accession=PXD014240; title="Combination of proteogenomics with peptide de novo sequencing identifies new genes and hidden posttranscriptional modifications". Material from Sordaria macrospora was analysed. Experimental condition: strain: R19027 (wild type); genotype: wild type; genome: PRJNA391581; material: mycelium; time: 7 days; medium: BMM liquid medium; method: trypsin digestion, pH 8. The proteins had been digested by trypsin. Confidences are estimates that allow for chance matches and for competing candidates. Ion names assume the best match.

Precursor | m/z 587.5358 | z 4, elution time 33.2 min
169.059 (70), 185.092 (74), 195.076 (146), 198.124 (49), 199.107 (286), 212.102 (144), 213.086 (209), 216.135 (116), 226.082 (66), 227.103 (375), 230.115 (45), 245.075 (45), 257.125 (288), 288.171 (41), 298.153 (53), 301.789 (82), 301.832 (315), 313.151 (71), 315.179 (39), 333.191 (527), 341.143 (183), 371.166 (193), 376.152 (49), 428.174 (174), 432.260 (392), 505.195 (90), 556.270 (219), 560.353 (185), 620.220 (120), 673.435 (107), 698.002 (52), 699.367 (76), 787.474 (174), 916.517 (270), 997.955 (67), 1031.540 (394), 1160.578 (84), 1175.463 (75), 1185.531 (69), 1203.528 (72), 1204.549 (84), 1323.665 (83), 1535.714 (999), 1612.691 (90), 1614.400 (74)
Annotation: y2 333.191, y3 432.260, y4 560.353, y5 673.435, y6 787.474, y7 916.517, y8 1031.540, y9 1160.578, y10 1323.665, y12 1535.714, b3 257.125, y2-H2O 315.179, PD-CO internal 185.092, SK-H2O internal 198.124, PE-CO internal 199.107, NP internal 212.102, PD internal 213.086, SK internal 216.135, PE internal 227.103, ED internal 245.075, NPE internal 341.143, PENS internal 428.174, PENSK internal 556.270, PDYED internal 620.220
Sequences that fit:
1. AANPENSKPDYEDENLKVWK	0.99
Modified residues: none
Molecular formula: C103H155N27O36
Calculated monoisotopic mass: 2346.1128 Da
Share of listed intensity explained: 75%
Bonds covered: 11 of 19
Protein: ribonuclease Z (SMACR_05302, A0A8S9A0I5)
Residues: 351-370
Organism: Sordaria macrospora
Order not fixed by the main ion series: A1-N3, P4-K8, P9-D10, W19-K20